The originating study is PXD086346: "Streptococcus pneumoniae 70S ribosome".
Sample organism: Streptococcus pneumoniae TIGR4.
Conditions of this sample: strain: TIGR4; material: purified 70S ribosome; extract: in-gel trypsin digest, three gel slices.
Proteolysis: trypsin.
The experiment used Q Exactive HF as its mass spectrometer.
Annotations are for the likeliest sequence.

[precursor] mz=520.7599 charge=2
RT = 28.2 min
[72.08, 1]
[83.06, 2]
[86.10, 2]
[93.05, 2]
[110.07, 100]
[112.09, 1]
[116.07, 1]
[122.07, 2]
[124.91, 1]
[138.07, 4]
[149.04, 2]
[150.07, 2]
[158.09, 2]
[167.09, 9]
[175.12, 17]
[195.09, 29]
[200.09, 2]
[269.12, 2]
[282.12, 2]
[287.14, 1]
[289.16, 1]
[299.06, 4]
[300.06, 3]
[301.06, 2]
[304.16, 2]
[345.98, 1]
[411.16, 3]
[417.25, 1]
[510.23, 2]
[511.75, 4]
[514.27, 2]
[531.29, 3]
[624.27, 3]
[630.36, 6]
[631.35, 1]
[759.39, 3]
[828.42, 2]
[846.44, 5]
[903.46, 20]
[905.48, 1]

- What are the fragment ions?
  175.12 (y1 +R) | 304.16 (y2 +E) | 417.25 (y3 +L) | 531.29 (y4 +N) | 630.36 (y5 +V) | 759.39 (y6 +E) | 846.44 (y7 +S) | 903.46 (y8 +G) | 195.09 (b2 +HG) | 282.12 (b3 +S) | 411.16 (b4 +E) | 510.23 (b5 +V) | 624.27 (b6 +N) | 158.09 (y1-NH3) | 287.14 (y2-NH3) | 514.27 (y4-NH3) | 828.42 (y7-H2O) | 511.75 (precursor-H2O++) | 72.08 (immonium V) | 86.10 (immonium L/I) | 110.07 (immonium H) | 112.09 (immonium R-NH3)

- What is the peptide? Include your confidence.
  HGSEVNLER (prob. 0.99)

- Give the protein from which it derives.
  Riboflavin synthase (ribE, A0A0H2UN48), residues 77 to 85.

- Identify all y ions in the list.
  y1, y2, y3, y4, y5, y6, y7 and y8.

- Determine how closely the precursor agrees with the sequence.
  The expected m/z is 520.7596, making the error +0.6 ppm.

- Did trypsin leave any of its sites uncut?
  Zero.